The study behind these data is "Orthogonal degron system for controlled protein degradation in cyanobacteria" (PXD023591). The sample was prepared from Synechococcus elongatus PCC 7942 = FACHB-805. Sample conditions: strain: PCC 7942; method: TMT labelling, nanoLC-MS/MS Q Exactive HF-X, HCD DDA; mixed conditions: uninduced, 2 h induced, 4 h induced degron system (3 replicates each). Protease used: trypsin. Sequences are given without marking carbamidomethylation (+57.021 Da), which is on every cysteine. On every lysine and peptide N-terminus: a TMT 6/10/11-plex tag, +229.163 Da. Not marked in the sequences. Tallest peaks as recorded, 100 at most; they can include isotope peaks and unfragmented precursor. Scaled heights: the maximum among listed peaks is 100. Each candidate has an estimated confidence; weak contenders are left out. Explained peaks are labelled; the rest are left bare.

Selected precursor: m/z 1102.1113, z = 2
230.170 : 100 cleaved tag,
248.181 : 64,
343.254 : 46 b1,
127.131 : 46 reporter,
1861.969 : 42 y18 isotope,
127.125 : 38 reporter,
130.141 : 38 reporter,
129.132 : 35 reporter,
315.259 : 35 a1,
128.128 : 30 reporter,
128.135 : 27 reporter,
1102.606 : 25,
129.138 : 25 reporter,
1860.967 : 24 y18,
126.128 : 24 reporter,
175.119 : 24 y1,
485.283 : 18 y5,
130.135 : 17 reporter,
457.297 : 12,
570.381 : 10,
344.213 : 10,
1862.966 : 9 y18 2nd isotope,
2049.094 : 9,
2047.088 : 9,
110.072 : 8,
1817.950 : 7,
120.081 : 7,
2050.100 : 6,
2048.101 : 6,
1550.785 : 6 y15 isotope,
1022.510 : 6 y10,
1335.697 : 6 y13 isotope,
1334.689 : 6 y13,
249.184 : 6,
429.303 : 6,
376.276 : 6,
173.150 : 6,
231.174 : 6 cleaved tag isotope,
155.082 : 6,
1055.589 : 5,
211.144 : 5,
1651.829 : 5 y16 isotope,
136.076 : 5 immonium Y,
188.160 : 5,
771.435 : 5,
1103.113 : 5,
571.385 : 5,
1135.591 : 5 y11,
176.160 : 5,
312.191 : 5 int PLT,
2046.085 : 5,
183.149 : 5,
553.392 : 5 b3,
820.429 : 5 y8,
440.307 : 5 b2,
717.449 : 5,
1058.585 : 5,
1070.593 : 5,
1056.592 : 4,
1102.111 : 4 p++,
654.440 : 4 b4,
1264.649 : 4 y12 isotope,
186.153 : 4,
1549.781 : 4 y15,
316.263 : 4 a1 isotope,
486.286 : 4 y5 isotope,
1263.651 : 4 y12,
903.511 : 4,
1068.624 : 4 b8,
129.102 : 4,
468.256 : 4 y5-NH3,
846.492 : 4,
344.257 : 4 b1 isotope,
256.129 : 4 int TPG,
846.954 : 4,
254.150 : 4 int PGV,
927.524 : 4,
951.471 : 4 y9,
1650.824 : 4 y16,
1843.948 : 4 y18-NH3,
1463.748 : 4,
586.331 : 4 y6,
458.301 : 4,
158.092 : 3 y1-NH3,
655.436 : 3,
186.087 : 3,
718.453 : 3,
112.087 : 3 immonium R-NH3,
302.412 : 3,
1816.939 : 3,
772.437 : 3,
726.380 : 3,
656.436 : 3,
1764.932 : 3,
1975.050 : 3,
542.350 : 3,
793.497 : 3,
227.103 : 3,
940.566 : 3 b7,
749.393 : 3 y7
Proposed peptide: LPLTSQAQLAMAYTPGVGR
Confidence in the match: 0.99
Other possibilities: -
Mods: only the fixed ones | Molecular formula: C95[13C]4H164N25[15N]O28S | Calculated monoisotopic mass: 2202.2034 Da | Intensity explained: 68% | Cleavages seen: 14 of 18 | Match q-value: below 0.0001 | From protein: Malate dehydrogenase (Oxaloacetate decarboxylating) (Synpcc7942_1297, Q31NP2) | Location: 104-122 | Precursor neutral mass: 2202.208 Da | Residues whose order the peaks leave open: S5-Q6, P15-G18